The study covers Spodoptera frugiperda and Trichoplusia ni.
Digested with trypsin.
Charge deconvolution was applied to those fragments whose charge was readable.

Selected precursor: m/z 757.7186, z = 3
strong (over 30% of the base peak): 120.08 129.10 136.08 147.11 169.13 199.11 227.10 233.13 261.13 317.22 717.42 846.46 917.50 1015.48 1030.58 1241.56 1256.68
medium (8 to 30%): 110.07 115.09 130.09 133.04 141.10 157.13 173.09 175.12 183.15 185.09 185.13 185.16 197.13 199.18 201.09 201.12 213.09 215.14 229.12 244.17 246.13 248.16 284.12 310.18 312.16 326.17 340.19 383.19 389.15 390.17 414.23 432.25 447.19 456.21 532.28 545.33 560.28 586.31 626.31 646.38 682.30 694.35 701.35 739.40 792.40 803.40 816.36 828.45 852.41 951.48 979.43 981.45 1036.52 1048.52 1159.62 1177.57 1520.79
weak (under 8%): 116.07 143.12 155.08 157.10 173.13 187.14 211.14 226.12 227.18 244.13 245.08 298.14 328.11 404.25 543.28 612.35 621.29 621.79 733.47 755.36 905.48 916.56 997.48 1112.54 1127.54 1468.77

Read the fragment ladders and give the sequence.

The neutral mass calculated from the precursor m/z 757.7186 and charge 3+ is 2270.134 Da.

In the y series, reading runs from the C-terminus and begins at water plus a proton (19.018):
y1 147.11: +128.09 = K
y3 317.22: +170.11 = a gap that fits A + V, or G + L/I (order open)
y4 432.25: +115.03 = D
y5 545.33: +113.08 = L/I
y6 646.38: +101.05 = T
y7 717.42: +71.04 = A
y8 846.46: +129.04 = E
y9 917.50: +71.04 = A
y10 1030.58: +113.08 = L/I
y11 1159.62: +129.04 = E
y12 1256.68: +97.06 = P
y14 1468.77: +212.09 = a gap that fits D + P (order open)
The whole peptide (MH+) lies 802.37 above the last y ion, matching residues not identified by this step

From the N-terminus, the b series, with one proton (1.007) as its origin:
b2 261.13: +260.12 = a gap that fits L/I + M(+15.99), or P + Y (order open)
b3 390.17: +129.04 = E
b4 447.19: +57.02 = G
b5 560.28: +113.09 = L/I
b7 803.40: +243.12 = a gap that fits D + K, or G + W, or R + S (order open)
b9 1015.48: +212.08 = a gap that fits D + P (order open)
b10 1112.54: +97.06 = P
b11 1241.56: +129.02 = E

Combined: <gap 260.12>EGL<gap 243.12><gap 212.08>PELAEATLD<gap 170.11>K. These steps give only the mass of each gap. Read L as L or I.

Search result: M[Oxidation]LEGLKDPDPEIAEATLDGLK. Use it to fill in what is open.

260.12: M[Oxidation]L, 260.119 by calculation
243.12: KD, 243.122 by calculation
212.08: PD, 212.080 by calculation
170.11: GL, 170.106 by calculation
Total: 2270.135 Da calculated, 2270.134 Da from the precursor.

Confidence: 0.99
Fragment matches:
mz,ion
129.10,y1-H2O
130.09,y1-NH3
147.11,y1
155.08,AT-H2O internal
157.13,IA-CO internal
173.09,AT internal
185.09,DP-CO internal
185.13,IA internal
187.14,TL-CO internal
197.13,b2-CH4SO
199.11,PE-CO internal
201.09,AE internal
201.12,LD-CO internal
213.09,DP internal
215.14,TL internal
227.10,PE internal
229.12,LD internal
233.13,a2
244.13,KD internal
261.13,b2
317.22,y3
326.17,b3-CH4SO
328.11,DPD internal
340.19,PEI internal
383.19,b4-CH4SO
390.17,b3
414.23,y4-H2O
432.25,y4
447.19,b4
456.21,KDPD internal
545.33,y5
560.28,b5
621.29,b11++
646.38,y6
717.42,y7
739.40,b7-CH4SO
792.40,y15++
803.40,b7
828.45,y8-H2O
846.46,y8
917.50,y9
951.48,b9-CH4SO
1015.48,b9
1030.58,y10
1112.54,b10
1159.62,y11
1177.57,b11-CH4SO
1241.56,b11
1256.68,y12
1468.77,y14